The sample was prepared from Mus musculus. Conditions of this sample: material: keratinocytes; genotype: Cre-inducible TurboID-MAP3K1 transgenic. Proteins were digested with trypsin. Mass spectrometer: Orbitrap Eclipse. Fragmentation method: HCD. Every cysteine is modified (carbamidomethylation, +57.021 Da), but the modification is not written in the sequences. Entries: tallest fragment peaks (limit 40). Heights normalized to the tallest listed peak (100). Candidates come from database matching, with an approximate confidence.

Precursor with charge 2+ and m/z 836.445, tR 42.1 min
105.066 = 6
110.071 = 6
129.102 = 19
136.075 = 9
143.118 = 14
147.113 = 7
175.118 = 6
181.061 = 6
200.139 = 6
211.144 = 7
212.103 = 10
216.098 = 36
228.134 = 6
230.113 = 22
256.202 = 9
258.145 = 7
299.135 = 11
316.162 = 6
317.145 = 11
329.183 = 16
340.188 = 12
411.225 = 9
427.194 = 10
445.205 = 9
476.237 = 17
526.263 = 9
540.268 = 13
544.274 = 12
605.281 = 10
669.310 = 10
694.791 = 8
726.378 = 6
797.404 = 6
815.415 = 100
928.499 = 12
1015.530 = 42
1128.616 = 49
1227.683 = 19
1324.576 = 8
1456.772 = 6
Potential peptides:
1. SQTQVISIPLEAEEK, 99%
PTMs: none
Explained intensity: 86%
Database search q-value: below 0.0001
Protein match: AHNAK nucleoprotein 2 (Ahnak2, A0A7N9VR94)
Location: 2947-2961
Protein's organism: Mus musculus
Order taken from the database: S1-Q2, P9-L10, A12-E14
Peak assignments: y7 815.415 | y10 1128.616 | y9 1015.530 | b2 216.098 | int QT 230.113 | y11 1227.683 | y1-H2O 129.102 | y4 476.237 | int TQV 329.183 | int PLEAE 540.268 | b5 544.274 | y8 928.499 | int PLE 340.188 | b3 317.145 | b3-H2O 299.135 | int PLEAEE 669.310 | y5 605.281 | int QT-H2O 212.103 | b4-H2O 427.194 | int PLEA 411.225 | b5-H2O 526.263 | b4 445.205 | y1 147.113 | y2-H2O 258.145 | int IP 211.144 | y7-H2O 797.404 | int QV 228.134 | int QV-CO 200.139 | b7-H2O 726.378